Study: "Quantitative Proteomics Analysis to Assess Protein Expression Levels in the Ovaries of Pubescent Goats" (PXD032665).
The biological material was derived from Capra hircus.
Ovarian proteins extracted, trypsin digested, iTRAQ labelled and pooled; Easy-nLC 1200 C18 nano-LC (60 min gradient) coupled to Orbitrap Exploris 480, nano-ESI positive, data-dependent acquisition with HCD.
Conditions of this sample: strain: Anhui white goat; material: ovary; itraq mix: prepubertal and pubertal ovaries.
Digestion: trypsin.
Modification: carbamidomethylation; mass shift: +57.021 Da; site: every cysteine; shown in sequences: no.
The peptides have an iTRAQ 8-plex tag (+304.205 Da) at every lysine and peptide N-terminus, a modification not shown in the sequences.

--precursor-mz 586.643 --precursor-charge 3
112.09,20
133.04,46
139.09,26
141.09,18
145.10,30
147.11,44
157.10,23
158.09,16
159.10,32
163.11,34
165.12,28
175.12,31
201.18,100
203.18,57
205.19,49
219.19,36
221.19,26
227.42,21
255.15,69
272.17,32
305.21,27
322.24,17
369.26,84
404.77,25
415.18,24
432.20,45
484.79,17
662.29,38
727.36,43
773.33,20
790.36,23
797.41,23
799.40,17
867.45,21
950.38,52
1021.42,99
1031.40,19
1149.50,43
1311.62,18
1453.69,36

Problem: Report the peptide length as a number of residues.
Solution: It has 9 residues.

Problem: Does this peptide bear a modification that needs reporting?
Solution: No, nothing to report.

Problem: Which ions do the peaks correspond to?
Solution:
y1 175.12
y2 272.17
y3 432.20
y5 662.29
y6 790.36
y7 950.38
y8 1021.42
b1(2+) 369.26
b2(2+) 404.77
b3(2+) 484.79
y1-NH3 158.09
y2-NH3 255.15
y3-NH3 415.18
y6-NH3 773.33
R-NH3 immonium 112.09
C(cam) immonium 133.04

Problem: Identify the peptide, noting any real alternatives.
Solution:
1. KACQTECPR - 99%

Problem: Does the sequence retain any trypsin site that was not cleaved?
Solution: Cleavage was missed after K1, for a total of 1.

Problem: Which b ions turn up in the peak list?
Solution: b1, b2 and b3.

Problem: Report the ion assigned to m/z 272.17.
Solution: Assignment for m/z 272.17: y2, i.e. the last 2 residues (PR), charge 1+.

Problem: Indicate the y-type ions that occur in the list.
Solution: y1, y2, y3, y5, y6, y7 and y8.